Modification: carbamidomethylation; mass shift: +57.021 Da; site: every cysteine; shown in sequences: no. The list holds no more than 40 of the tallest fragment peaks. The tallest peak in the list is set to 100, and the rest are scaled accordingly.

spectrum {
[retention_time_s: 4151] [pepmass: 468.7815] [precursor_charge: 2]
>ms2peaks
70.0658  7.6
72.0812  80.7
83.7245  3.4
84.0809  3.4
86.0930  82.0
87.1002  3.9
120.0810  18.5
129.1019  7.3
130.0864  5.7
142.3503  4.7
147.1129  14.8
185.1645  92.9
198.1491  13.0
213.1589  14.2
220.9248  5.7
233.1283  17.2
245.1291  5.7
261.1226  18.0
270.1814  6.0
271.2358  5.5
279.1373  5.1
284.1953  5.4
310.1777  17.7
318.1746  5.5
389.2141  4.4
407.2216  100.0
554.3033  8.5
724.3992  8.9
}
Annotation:
147.1129 → y1 +K
310.1777 → y2 +Y
407.2216 → y3 +P
554.3033 → y4 +F
724.3992 → y6 +GL
213.1589 → b2 +VL
270.1814 → b3 +G
129.1019 → y1-H2O
130.0864 → y1-NH3
185.1645 → a2
233.1283 → int. PY-CO
245.1291 → int. FP
261.1226 → int. PY
284.1953 → int. LGL
70.0658 → immonium P
72.0812 → immonium V
84.0809 → immonium K-NH3
120.0810 → immonium F
Shortlist:
1. VLGLFPYK - 0.99
Mods: none | Theoretical neutral mass: 935.5480 Da | Error: +0.4 ppm | Protein: Protein translocase subunit SecA 1 (secA1, Q97PD6)

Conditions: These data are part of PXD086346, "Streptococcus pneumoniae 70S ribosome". The sample was taken from Streptococcus pneumoniae TIGR4. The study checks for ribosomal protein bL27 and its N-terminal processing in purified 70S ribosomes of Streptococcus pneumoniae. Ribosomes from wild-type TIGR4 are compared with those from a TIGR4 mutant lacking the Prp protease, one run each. Experimental condition: strain: TIGR4; material: purified 70S ribosome; genotype: wild type; extract: in-gel trypsin digest, three gel slices. The peptides result from digestion with trypsin. The instrument used was Q Exactive HF.